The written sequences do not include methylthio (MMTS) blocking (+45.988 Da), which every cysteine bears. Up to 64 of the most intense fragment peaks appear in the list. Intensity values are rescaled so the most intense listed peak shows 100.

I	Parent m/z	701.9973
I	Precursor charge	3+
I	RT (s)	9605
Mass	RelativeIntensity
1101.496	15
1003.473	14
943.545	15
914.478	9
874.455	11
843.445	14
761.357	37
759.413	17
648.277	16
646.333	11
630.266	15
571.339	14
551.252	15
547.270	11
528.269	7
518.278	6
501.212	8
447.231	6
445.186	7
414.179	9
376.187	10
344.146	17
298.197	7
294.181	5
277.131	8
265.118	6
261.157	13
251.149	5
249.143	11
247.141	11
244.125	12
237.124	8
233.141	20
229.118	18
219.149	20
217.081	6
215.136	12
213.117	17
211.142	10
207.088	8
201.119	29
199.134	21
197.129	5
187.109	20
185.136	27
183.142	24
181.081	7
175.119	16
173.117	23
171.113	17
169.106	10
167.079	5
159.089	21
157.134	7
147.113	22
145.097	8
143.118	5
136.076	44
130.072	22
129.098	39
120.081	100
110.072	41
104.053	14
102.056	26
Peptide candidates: {"[Acetyl]-AYHSFLLEPISCHAWNK": 0.99}
Mods: acetylation on the N-terminus
Precursor error: -0.3 ppm
Cleavages seen: 10 of 16
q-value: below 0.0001
Peak annotations: Imm-E (102.06) | Imm-H (110.07) | Imm-F (120.08) | Imm-Y (136.08) | y1 (147.11) | Imm-W (159.09) | y2-NH3 (244.13) | y2 (261.16) | b3 (414.18) | y3 (447.23) | b4 (501.21) | y4 (518.28) | y9++ (551.25) | b5-H2O (630.27) | b5 (648.28) | b6 (761.36) | b7 (874.46) | b8 (1003.47) | y9 (1101.50)

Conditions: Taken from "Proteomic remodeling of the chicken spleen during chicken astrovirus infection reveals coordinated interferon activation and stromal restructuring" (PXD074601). Sample origin: Gallus gallus. Peptides were produced with trypsin as the protease. Instrument for these spectra: Q Exactive.